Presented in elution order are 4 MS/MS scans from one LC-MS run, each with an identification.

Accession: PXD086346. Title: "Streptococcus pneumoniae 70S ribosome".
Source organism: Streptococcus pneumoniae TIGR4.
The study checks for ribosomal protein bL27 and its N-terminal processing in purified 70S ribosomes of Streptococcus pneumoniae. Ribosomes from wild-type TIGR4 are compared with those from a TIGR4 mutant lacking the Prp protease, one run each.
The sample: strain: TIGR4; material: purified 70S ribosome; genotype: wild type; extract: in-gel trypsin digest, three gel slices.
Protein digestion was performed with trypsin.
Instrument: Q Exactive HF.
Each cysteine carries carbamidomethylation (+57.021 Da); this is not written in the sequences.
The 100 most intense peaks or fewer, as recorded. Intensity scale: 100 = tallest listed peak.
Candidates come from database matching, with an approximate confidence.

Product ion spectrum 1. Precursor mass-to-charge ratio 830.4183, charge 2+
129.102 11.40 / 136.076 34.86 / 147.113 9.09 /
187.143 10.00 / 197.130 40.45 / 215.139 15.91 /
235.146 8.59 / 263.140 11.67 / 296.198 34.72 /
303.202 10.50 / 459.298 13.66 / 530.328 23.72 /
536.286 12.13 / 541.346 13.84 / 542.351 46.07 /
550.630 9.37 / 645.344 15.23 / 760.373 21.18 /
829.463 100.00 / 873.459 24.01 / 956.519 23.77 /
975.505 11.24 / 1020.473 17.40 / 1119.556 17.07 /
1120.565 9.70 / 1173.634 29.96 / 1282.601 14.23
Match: LTVYYM[Oxidation]IDDAGVGVK
Match confidence: 0.99
Monoisotopic mass: 1658.8226 Da; Precursor error: -0.3 ppm; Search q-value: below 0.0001
Annotation: 129.102 y1-18, 136.076 immonium Y, 147.113 y1, 187.143 a2, 197.130 b2-18, 215.139 b2, 235.146 VY-28 internal, 263.140 VY internal, 296.198 b3-18, 303.202 y3, 459.298 y5, 530.328 y6, 645.344 y7, 760.373 y8, 873.459 y9

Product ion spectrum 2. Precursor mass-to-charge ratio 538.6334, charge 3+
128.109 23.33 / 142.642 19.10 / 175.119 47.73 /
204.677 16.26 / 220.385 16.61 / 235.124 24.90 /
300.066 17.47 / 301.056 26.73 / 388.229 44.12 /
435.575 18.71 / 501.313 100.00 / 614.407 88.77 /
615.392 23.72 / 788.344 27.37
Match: IPHYFDQVLLVNR
Match confidence: 0.90
Monoisotopic mass: 1612.8726 Da; Precursor error: +3.6 ppm; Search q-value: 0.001
Annotation: 175.119 y1, 388.229 y3, 501.313 y4, 614.407 y5

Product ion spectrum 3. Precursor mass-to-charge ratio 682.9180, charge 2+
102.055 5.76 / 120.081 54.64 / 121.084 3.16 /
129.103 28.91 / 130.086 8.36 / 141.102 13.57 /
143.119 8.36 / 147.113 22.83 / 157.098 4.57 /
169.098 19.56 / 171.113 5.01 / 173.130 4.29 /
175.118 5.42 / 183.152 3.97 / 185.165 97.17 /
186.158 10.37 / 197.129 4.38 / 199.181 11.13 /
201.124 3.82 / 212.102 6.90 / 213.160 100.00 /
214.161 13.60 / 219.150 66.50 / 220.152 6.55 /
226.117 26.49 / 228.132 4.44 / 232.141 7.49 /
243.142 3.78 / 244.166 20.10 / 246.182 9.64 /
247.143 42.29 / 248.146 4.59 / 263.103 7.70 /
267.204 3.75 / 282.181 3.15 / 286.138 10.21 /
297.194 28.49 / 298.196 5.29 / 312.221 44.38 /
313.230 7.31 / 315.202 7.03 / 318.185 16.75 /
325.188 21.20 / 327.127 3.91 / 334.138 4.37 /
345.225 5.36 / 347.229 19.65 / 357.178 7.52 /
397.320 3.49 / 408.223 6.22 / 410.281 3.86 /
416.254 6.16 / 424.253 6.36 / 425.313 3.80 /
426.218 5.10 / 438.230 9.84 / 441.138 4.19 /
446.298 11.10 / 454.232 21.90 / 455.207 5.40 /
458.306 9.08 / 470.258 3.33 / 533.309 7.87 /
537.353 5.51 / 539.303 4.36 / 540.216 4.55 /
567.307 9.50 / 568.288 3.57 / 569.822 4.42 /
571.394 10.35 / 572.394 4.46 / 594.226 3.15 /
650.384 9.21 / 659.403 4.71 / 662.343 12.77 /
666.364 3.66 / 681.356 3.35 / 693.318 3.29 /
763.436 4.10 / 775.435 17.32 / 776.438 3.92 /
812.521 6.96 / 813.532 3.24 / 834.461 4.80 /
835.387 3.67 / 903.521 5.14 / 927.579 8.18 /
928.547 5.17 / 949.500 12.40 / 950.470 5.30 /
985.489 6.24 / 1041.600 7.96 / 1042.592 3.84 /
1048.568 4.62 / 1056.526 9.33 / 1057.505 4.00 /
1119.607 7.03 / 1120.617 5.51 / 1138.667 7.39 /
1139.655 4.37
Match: LLPNDQLILLGR
Match confidence: 0.90
Monoisotopic mass: 1363.8187 Da; Precursor error: +2.0 ppm; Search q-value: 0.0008
Annotation: 175.118 y1, 199.181 a2, 232.141 y2, 345.225 y3, 458.306 y4, 569.822 y10(2+), 571.394 y5, 572.394 y5+i, 812.521 y7, 927.579 y8, 1041.600 y9, 1138.667 y10
Further peaks fit a co-eluting peptide: FVAVDALSFTAPK, 2+, precursor 683.37. Ions: 147.113 y1, 244.166 y2, 247.143 b2, 315.202 y3, 763.436 y7, 949.500 y9, 1048.568 y10, 1119.607 y11

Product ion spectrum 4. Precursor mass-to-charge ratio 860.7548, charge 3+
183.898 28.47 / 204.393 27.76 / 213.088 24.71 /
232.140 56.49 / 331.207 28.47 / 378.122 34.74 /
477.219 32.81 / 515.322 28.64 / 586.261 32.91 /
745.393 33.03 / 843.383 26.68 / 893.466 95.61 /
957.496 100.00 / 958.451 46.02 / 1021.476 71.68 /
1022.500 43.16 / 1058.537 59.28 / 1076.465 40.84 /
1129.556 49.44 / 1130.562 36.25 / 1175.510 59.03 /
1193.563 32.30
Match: INDGWLDFDVVIATPDM[Oxidation]M[Oxidation]ALVGR
Match confidence: 0.90
Monoisotopic mass: 2579.2400 Da; Precursor error: +1.0 ppm; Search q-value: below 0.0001
Annotation: 232.140 y2, 331.207 y3, 586.261 b5, 1021.476 y9, 1076.465 b9, 1129.556 y11-64, 1130.562 y11-64+i, 1193.563 y11